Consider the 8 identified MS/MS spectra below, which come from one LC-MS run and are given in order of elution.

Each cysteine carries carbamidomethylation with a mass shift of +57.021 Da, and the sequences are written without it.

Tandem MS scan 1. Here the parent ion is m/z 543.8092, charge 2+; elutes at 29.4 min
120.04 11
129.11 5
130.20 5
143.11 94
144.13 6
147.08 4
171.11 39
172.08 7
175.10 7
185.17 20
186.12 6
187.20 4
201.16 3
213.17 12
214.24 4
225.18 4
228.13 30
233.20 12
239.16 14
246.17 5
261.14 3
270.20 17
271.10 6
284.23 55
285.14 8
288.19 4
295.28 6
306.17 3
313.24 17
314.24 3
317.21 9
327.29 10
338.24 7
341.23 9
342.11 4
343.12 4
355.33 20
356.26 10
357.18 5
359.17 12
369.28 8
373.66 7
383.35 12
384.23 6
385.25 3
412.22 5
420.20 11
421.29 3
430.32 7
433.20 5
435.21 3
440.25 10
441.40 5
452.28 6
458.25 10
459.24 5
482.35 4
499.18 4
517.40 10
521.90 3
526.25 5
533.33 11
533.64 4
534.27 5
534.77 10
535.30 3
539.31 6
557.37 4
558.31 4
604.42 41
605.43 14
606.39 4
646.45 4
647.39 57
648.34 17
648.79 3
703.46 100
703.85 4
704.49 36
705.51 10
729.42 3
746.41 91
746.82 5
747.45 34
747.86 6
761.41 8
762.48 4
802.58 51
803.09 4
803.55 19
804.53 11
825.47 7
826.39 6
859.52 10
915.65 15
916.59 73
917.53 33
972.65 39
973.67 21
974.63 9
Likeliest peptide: GIGIVNINMR
Conf.: high, 99%
Elemental formula: C46H83N15O13S
Mass error: +2.1 ppm
Intensity explained: 38%
Protein: Threonine synthase (Nmar_1549, A9A4Z1)
Annotated peaks: 143.11 -> a2, 171.11 -> b2, 175.10 -> y1, 228.13 -> b3, 288.19 -> y2-H2O, 306.17 -> y2, 313.24 -> a4, 341.23 -> b4, 420.20 -> y3, 421.29 -> y3 isotope, 440.25 -> b5, 533.33 -> y4, 534.77 -> precursor-H2O++, 647.39 -> y5, 648.34 -> y5 isotope, 729.42 -> y6-NH3, 746.41 -> y6, 859.52 -> y7, 916.59 -> y8, 917.53 -> y8 isotope

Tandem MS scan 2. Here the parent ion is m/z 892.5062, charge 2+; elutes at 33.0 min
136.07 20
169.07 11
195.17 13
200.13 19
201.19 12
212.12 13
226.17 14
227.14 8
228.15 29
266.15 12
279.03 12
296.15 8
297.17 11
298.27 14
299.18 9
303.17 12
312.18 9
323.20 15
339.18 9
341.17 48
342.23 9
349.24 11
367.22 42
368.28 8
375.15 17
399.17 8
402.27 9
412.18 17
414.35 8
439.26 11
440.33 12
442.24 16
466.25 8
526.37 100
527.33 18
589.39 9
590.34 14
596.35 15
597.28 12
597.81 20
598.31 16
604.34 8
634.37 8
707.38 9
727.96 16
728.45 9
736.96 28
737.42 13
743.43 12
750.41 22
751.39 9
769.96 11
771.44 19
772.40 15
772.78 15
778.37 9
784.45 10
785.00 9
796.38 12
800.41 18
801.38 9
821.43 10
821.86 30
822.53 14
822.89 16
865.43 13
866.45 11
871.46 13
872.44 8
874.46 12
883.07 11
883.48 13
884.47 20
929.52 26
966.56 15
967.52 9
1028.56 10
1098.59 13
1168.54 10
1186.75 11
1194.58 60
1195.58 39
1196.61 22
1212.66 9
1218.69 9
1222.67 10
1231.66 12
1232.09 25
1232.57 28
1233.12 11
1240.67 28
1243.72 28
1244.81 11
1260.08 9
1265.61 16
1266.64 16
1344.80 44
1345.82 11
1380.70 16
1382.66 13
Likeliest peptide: NILVTGGTGSIGQALVQR
Conf.: high, 99%
Elemental formula: C76H134N24O25
Mass error: +1.5 ppm
Intensity explained: 21%
Protein: Polysaccharide biosynthesis protein CapD (Nmar_0117, A9A156)
Annotated peaks: 200.13 -> a2, 228.15 -> b2, 303.17 -> y2, 323.20 -> b3-H2O, 341.17 -> b3, 402.27 -> y3, 440.33 -> b4, 598.31 -> b6, 728.45 -> a8, 771.44 -> y7, 796.38 -> b9-NH3, 884.47 -> y8, 1028.56 -> y10, 1186.75 -> y12, 1243.72 -> y13, 1244.81 -> y13 isotope, 1344.80 -> y14, 1345.82 -> y14 isotope

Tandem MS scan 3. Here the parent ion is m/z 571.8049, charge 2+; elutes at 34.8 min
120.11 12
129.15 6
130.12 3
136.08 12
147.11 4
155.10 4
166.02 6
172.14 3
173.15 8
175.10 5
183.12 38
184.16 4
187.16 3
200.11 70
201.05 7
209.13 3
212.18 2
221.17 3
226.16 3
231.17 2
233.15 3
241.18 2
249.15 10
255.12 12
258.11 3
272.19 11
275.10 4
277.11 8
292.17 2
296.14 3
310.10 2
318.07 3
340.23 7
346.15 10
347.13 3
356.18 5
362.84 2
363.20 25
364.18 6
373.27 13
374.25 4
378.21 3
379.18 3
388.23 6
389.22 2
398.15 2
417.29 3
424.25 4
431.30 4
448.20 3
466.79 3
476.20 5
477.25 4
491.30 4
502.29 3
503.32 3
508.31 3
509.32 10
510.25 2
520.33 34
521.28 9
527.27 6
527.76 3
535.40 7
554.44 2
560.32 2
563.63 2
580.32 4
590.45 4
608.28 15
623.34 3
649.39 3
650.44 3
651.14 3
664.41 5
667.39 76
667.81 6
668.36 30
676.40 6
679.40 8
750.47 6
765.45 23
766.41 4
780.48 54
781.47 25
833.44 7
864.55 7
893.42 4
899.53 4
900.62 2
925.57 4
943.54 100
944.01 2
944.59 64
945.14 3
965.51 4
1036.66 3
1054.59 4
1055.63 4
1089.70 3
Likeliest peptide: AQYLFFTPR
Conf.: high, 99%
Elemental formula: C56H79N13O13
Mass error: +2.8 ppm
Intensity explained: 56%
Protein: UDP-glucose/GDP-mannose dehydrogenase (Nmar_0094, A9A133)
Annotated peaks: 120.11 -> imm(F), 136.08 -> imm(Y), 172.14 -> a2, 175.10 -> y1, 183.12 -> b2-NH3, 200.11 -> b2, 255.12 -> y2-NH3, 272.19 -> y2, 346.15 -> b3-NH3, 356.18 -> y3-NH3, 363.20 -> b3, 364.18 -> b3 isotope, 373.27 -> y3, 374.25 -> y3 isotope, 476.20 -> b4, 502.29 -> y4-H2O, 520.33 -> y4, 521.28 -> y4 isotope, 623.34 -> b5, 649.39 -> y5-H2O, 667.39 -> y5, 780.48 -> y6, 781.47 -> y6 isotope, 925.57 -> y7-H2O, 943.54 -> y7, 1054.59 -> y8-NH3

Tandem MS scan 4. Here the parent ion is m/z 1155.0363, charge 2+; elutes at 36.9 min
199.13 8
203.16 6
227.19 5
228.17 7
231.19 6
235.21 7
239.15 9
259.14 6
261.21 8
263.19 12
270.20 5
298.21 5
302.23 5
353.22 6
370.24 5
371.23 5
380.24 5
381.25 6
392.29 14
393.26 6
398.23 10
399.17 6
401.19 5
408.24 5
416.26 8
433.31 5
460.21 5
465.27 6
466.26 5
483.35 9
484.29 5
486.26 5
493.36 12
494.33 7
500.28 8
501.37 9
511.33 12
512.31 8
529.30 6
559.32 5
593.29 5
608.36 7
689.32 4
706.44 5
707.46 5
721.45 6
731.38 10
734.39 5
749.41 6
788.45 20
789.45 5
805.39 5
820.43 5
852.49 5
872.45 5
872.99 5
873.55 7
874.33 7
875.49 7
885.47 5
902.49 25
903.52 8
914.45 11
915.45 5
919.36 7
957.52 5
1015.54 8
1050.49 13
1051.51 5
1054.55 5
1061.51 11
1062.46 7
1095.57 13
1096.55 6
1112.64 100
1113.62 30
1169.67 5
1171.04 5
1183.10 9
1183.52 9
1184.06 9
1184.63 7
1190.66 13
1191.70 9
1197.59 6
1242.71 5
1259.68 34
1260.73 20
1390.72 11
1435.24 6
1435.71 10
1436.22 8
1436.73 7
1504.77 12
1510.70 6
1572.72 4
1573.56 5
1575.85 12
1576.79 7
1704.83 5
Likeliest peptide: VMASESEANMFPINGPEIMNK
Conf.: high, 99%
Elemental formula: C98H157N25O33S3
Mass error: +1.8 ppm
Intensity explained: 48%
Protein: AAA family ATPase, CDC48 subfamily (Nmar_1223, A9A5W4)
Annotated peaks: 203.16 -> a2, 231.19 -> b2, 261.21 -> y2, 302.23 -> b3, 392.29 -> y3, 500.28 -> b5-H2O, 706.44 -> a7, 731.38 -> y6, 734.39 -> b7, 788.45 -> y7, 789.45 -> y7 isotope, 805.39 -> b8, 885.47 -> y8-NH3, 902.49 -> y8, 903.52 -> y8 isotope, 919.36 -> b9, 1015.54 -> y9, 1050.49 -> b10, 1051.51 -> b10 isotope, 1095.57 -> y10-NH3, 1096.55 -> y10-NH3 isotope, 1112.64 -> y10, 1113.62 -> y10 isotope, 1197.59 -> b11, 1242.71 -> y11-NH3, 1259.68 -> y11, 1260.73 -> y11 isotope, 1390.72 -> y12, 1504.77 -> y13, 1575.85 -> y14, 1576.79 -> y14 isotope, 1704.83 -> y15

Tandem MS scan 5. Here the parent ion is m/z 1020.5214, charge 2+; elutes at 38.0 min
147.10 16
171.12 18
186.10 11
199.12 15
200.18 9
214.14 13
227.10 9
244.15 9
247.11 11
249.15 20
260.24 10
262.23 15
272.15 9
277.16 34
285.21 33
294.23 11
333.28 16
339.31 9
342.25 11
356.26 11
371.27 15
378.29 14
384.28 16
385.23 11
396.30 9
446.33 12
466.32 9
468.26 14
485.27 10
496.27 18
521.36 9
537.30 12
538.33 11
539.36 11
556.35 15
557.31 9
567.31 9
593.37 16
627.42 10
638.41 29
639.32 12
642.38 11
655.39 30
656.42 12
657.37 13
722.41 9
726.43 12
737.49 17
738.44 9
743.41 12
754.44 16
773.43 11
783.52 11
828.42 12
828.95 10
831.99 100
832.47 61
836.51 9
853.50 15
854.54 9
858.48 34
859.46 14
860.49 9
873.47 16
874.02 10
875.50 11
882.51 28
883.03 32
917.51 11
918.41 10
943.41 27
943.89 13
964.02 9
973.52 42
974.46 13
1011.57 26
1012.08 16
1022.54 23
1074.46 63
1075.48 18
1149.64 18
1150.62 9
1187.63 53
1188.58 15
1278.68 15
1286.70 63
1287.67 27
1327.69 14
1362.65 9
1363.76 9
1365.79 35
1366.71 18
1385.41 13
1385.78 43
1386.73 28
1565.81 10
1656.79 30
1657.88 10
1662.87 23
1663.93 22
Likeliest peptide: LYTPSLSEKPMAEFLADK
Conf.: high, 99%
Elemental formula: C93H146N20O29S
Mass error: -0.1 ppm
Intensity explained: 28%
Protein: Putative [LysW]-lysine/[LysW]-ornithine hydrolase (lysK, A9A1L3)
Annotated peaks: 147.10 -> y1, 244.15 -> y2-H2O, 249.15 -> a2, 262.23 -> y2, 277.16 -> b2, 333.28 -> y3, 378.29 -> b3, 446.33 -> y4, 593.37 -> y5, 657.37 -> b6-H2O, 722.41 -> y6, 783.52 -> y14++, 831.99 -> y15++, 873.47 -> b8-H2O, 882.51 -> y16++, 964.02 -> y17++, 1011.57 -> precursor-H2O++, 1149.64 -> y10, 1150.62 -> y10 isotope, 1278.68 -> y11, 1365.79 -> y12, 1366.71 -> y12 isotope, 1565.81 -> y14, 1662.87 -> y15, 1663.93 -> y15 isotope

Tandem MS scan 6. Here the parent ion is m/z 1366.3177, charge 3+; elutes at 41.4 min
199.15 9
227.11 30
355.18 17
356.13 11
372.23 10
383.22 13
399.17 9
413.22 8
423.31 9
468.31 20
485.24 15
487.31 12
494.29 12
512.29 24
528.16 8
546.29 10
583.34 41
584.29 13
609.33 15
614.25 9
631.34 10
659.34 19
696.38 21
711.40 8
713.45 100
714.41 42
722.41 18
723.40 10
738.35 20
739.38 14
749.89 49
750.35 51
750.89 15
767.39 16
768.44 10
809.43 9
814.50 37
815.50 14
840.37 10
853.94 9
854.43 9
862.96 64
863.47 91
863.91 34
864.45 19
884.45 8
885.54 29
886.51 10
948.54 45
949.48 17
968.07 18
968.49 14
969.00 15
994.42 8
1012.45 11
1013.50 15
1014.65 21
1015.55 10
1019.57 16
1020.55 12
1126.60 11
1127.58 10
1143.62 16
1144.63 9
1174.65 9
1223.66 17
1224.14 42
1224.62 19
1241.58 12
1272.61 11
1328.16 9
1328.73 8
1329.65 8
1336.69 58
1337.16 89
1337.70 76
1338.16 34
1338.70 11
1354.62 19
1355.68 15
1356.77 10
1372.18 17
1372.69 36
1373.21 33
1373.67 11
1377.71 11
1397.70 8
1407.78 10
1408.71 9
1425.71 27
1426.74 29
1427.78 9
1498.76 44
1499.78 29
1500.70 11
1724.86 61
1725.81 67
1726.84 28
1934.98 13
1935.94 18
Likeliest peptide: ESAEELPQELDLAPEPVADEPIPEPEEEEATPEQLAR
Conf.: high, 99%
Elemental formula: C176H274N42O70
Mass error: +3.4 ppm
Intensity explained: 51%
Protein: DUF5679 domain-containing protein (Nmar_1591, A9A609)
Annotated peaks: 199.15 -> b2-H2O, 399.17 -> b4-H2O, 487.31 -> y4, 528.16 -> b5-H2O, 546.29 -> b5, 631.34 -> a6, 659.34 -> b6, 696.38 -> y6-NH3, 713.45 -> y6, 714.41 -> y6 isotope, 738.35 -> b7-H2O, 749.89 -> y13++, 814.50 -> y7, 815.50 -> y7 isotope, 862.96 -> y15++, 884.45 -> b8, 885.54 -> y8, 886.51 -> y8 isotope, 968.07 -> y17++, 1013.50 -> b9, 1014.65 -> y9, 1015.55 -> y9 isotope, 1126.60 -> b10, 1127.58 -> b10 isotope, 1143.62 -> y10, 1144.63 -> y10 isotope, 1223.66 -> y22++ or b11-H2O, 1224.62 -> b11-NH3, 1241.58 -> b11, 1272.61 -> y11, 1336.69 -> y24++, 1337.70 -> b12-NH3, 1354.62 -> b12, 1355.68 -> b12 isotope, 1372.18 -> y25++, 1397.70 -> a13, 1407.78 -> b13-H2O, 1425.71 -> b13, 1426.74 -> b13 isotope, 1498.76 -> y13, 1499.78 -> y13 isotope, 1724.86 -> y15, 1725.81 -> y15 isotope, 1934.98 -> y17, 1935.94 -> y17 isotope

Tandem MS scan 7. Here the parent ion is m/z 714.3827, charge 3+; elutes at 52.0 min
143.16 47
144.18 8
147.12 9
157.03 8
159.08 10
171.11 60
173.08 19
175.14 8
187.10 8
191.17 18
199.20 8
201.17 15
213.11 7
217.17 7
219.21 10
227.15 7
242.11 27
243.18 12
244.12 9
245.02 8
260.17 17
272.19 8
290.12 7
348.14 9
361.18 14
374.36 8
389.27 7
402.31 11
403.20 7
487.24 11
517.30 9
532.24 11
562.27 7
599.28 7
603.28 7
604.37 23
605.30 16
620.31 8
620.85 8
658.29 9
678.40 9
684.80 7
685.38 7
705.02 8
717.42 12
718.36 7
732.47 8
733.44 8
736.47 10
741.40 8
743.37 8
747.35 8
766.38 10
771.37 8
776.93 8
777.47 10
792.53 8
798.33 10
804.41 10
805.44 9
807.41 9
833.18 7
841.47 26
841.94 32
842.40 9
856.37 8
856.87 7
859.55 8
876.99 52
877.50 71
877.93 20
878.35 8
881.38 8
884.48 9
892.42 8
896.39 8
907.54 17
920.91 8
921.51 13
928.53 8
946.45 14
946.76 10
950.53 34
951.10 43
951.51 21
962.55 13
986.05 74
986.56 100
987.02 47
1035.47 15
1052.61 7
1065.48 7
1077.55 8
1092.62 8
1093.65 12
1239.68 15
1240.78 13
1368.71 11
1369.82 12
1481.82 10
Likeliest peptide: AVAFAEALEFGKDYAAQVIK
Conf.: high, 99%
Elemental formula: C100H153N23O29
Mass error: +2.7 ppm
Intensity explained: 36%
Protein: Serine hydroxymethyltransferase (glyA, A9A3Y9)
Annotated peaks: 143.16 -> a2, 147.12 -> y1, 171.11 -> b2, 242.11 -> b3, 260.17 -> y2, 361.18 -> a4, 389.27 -> b4, 487.24 -> y4, 620.31 -> y11++, 684.80 -> y12++, 732.47 -> y13-H2O++, 741.40 -> y13++, 776.93 -> y14++, 841.94 -> y15++, 876.99 -> y16++, 884.48 -> b9-H2O, 892.42 -> b17++, 907.54 -> y8, 950.53 -> y17++, 986.05 -> y18++, 1035.47 -> y19++ or y9, 1092.62 -> y10, 1239.68 -> y11, 1240.78 -> y11 isotope, 1368.71 -> y12, 1369.82 -> y12 isotope, 1481.82 -> y13

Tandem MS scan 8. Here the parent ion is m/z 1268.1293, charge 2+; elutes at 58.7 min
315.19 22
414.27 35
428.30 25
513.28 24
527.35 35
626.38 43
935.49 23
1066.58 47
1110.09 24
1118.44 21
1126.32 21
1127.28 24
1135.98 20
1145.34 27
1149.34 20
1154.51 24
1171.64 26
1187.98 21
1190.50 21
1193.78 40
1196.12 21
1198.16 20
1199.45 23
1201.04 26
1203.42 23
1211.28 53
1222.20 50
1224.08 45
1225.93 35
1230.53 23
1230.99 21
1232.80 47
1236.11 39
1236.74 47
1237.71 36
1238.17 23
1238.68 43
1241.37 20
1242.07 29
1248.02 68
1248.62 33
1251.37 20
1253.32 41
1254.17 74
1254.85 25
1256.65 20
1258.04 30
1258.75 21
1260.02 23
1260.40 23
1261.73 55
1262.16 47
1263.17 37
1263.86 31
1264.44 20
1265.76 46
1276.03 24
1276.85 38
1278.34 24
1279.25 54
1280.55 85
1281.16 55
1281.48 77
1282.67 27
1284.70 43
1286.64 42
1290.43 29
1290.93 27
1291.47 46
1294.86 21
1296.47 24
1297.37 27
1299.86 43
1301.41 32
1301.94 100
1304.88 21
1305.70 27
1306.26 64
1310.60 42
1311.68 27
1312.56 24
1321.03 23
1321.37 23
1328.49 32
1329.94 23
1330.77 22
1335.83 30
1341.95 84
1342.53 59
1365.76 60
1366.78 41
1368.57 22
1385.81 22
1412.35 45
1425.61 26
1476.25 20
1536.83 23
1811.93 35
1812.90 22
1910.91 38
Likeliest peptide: AIDGAVVVCDAVEGIMTQTETVTR
Conf.: fairly high, 90%
Elemental formula: C105H179N29O39S2
Mass error: +3.3 ppm
Intensity explained: 13%
Protein: Elongation factor 2 (fusA, A9A4F5)
Annotated peaks: 428.30 -> b5, 527.35 -> b6, 626.38 -> b7, 935.49 -> y8, 1066.58 -> y9, 1232.80 -> y23++, 1236.74 -> y11, 1237.71 -> y11 isotope, 1365.76 -> y12, 1366.78 -> y12 isotope, 1811.93 -> b18-H2O

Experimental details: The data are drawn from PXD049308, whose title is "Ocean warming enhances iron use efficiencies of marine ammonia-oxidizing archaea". Sample organism: Nitrosopumilus maritimus SCM1. Conditions of this sample: strain: SCM1; material: whole cells; medium: trace metal clean medium with 1 mM ammonia. The protease here was trypsin. For these measurements the instrument was Orbitrap Fusion. Fragment masses are of low resolution, good to about 0.5 m/z.